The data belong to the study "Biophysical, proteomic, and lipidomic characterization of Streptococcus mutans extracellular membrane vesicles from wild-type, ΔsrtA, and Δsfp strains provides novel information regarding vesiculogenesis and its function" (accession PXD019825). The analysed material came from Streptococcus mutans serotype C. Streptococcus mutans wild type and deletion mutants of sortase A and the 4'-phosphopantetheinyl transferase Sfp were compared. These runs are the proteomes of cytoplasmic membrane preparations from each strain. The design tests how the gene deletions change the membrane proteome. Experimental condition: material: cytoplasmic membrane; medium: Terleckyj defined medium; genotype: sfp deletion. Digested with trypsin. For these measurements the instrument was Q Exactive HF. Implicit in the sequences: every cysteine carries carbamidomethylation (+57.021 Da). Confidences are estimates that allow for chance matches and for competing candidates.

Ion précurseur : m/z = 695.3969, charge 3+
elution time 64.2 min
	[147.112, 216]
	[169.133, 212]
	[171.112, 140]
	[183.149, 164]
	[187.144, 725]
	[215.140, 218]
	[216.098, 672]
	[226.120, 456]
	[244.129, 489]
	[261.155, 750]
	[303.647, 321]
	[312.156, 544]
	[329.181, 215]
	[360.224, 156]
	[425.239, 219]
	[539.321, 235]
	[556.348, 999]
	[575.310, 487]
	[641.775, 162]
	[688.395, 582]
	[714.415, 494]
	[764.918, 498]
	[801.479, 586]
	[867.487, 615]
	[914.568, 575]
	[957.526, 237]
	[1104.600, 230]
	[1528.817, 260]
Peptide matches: {"KVSQLPVDIFDKGTPVVNK": "99%"}
Elemental formula: C95H158N24O28
Monoisotopic mass: 2083.1677 Da
Precursor mass error: +0.5 ppm
Explained intensity: 60%
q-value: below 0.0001
Protein: ABC transporter substrate-binding protein (IGS65_001420, A0AAX1K2Z9)
Location: 291-309
Measured neutral mass: 2083.169 Da
Fragment matches: y1 = 147.112, y2 = 261.155, y3 = 360.224, y7 = 714.415, y9 = 957.526, y10 = 1104.600, b5 = 556.348, b8 = 867.487, b14 = 1528.817, b14(2+) = 764.918, y2-NH3 = 244.129, b5-NH3 = 539.321, b8-H2O(2+) = 425.239, SQ internal = 216.098, PVD internal = 312.156, SQL internal = 329.181